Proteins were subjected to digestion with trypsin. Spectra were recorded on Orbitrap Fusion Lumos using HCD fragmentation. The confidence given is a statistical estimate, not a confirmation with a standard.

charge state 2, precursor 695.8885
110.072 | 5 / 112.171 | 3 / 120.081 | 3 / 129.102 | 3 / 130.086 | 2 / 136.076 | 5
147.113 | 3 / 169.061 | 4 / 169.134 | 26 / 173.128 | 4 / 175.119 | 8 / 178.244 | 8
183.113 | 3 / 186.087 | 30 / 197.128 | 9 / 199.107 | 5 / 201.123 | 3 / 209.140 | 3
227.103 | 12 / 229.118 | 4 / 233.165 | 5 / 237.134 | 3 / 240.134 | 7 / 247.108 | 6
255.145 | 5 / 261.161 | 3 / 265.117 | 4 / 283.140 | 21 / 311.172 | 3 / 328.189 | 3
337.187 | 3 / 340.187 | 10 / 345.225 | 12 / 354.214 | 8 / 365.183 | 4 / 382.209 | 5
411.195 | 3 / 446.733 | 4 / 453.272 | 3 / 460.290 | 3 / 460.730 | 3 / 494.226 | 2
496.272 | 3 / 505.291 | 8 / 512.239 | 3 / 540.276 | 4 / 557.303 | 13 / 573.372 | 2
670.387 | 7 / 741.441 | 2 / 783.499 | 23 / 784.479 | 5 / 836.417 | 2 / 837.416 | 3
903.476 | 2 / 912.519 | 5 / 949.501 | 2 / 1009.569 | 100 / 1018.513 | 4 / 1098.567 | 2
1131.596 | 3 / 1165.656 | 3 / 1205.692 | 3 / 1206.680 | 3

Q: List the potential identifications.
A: ANPVPEILPDVAR (firm, 99%)

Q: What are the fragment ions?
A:
169.061  b2-NH3
169.134  internal-PV-CO
175.119  y1
186.087  b2
197.128  internal-PV
199.107  internal-PE-CO
227.103  internal-PE
255.145  a3
283.140  b3
311.172  internal-NPV
340.187  internal-PEI
345.225  y3
354.214  a4
365.183  b4-NH3
382.209  b4
453.272  internal-PEIL
505.291  y9^2
540.276  y5-NH3
557.303  y5
670.387  y6
912.519  y8
1009.569  y9
1205.692  y11

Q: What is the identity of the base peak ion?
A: For m/z 1009.569, the assignment is y9: the last 9 residues (PEILPDVAR), charge 1+.

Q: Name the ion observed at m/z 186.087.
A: m/z 186.087 represents b2, namely the first 2 residues (AN), charge 1+.

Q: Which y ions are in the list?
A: y1, y3, y5, y6, y8, y9 and y11.

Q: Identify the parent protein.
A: Malate dehydrogenase (Oxaloacetate decarboxylating) (Moth_0401, Q2RLF4), residues 284 to 296; the same sequence is also encoded elsewhere (other genes: 3).